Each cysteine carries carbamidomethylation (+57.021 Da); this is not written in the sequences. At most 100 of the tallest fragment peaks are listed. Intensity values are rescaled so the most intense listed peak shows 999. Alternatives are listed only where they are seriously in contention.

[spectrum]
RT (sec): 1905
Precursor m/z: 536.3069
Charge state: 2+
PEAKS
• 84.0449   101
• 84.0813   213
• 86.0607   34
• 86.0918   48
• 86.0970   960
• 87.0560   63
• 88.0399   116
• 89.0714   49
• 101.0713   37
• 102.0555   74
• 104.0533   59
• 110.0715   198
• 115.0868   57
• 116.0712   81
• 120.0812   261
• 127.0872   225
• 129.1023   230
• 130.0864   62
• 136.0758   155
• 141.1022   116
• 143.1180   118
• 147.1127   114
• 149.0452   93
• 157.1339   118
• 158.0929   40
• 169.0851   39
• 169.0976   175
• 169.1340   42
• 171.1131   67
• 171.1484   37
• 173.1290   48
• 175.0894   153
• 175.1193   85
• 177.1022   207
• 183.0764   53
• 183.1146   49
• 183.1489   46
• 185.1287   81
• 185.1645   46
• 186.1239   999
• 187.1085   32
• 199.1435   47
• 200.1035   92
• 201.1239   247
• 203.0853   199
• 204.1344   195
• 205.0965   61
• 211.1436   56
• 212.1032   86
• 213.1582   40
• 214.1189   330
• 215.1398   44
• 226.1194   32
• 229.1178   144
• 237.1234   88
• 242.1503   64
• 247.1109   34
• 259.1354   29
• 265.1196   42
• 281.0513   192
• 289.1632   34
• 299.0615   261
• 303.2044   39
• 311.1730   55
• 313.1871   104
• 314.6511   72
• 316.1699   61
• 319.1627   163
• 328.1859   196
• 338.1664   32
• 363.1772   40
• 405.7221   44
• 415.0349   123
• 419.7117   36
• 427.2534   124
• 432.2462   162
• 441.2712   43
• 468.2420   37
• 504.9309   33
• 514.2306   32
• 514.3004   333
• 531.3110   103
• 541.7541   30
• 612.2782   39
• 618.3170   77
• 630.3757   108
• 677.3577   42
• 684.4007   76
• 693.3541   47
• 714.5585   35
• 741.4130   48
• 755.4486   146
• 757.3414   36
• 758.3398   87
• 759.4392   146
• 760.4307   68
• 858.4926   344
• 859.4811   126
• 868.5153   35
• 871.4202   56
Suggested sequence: NVVEVVIDGK 0.99
Mods: none; Formula: C47H82N12O16; Monoisotopic mass: 1070.5972 Da; Precursor error: +1.9 ppm; Protein: Cell division protein ZapA (ANACAC_00278, B0M9Q6)
Annotated peaks: 84.0449 [imm(E-H2O)]; 84.0813 [imm(K-NH3)]; 86.0970 [imm(L/I)]; 87.0560 [a1]; 88.0399 [imm(D)]; 102.0555 [imm(E)]; 129.1023 [y1-H2O]; 130.0864 [y1-NH3]; 147.1127 [y1]; 186.1239 [a2]; 187.1085 [y2-NH3]; 204.1344 [y2]; 214.1189 [b2]; 313.1871 [b3]; 319.1627 [y3]; 328.1859 [int. VVE]; 427.2534 [int. VVEV]; 432.2462 [y4]; 441.2712 [int. EVVI]; 531.3110 [y5]; 741.4130 [y7-H2O]; 858.4926 [y8]

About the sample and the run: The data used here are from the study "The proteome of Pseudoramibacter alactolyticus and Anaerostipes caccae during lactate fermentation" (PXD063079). The study's record names Anaerostipes caccae and Pseudoramibacter alactolyticus. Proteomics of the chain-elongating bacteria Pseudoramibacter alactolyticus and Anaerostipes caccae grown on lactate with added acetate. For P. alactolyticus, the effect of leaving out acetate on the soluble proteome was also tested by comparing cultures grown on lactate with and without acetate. Experimental condition: material: cells; time: mid-exponential phase. The protein sample was treated with trypsin for digestion. Acquisition details: instrument Q Exactive, fragmentation HCD.